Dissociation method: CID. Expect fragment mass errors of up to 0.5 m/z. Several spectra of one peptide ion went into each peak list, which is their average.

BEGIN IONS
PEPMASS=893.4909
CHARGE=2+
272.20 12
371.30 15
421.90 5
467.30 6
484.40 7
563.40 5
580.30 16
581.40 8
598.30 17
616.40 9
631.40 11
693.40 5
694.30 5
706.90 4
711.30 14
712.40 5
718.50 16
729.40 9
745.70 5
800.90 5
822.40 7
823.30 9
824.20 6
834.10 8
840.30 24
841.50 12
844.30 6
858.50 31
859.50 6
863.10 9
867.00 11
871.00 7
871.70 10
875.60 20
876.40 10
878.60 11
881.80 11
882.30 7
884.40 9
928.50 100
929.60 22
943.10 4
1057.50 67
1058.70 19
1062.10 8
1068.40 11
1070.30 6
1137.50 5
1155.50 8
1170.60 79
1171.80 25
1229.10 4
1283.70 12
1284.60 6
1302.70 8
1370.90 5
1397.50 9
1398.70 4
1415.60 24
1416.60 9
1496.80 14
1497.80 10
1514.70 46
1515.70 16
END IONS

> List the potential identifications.
SVNDSIIEPISFIVPR
Estimated probability: 0.99
Next best: -

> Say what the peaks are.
{"272.20": "y2", "371.30": "y3", "467.30": "y4-17", "484.40": "y4", "598.30": "b6-18", "616.40": "b6", "631.40": "y5", "711.30": "b7-18", "718.50": "y6", "729.40": "b7", "840.30": "b8-18", "858.50": "b8", "859.50": "b8 iso1", "884.40": "parent-18^2+", "928.50": "y8", "929.60": "y8 iso1", "1057.50": "y9", "1058.70": "y9 iso1", "1068.40": "b10", "1137.50": "b11-18", "1155.50": "b11", "1170.60": "y10", "1283.70": "y11", "1302.70": "b12", "1370.90": "y12", "1415.60": "b13", "1416.60": "b13 iso1", "1496.80": "b14-18", "1514.70": "b14", "1515.70": "b14 iso1"}

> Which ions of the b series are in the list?
b6, b7, b8, b10, b11, b12, b13 and b14.

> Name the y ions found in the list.
y2, y3, y4, y5, y6, y8, y9, y10, y11 and y12.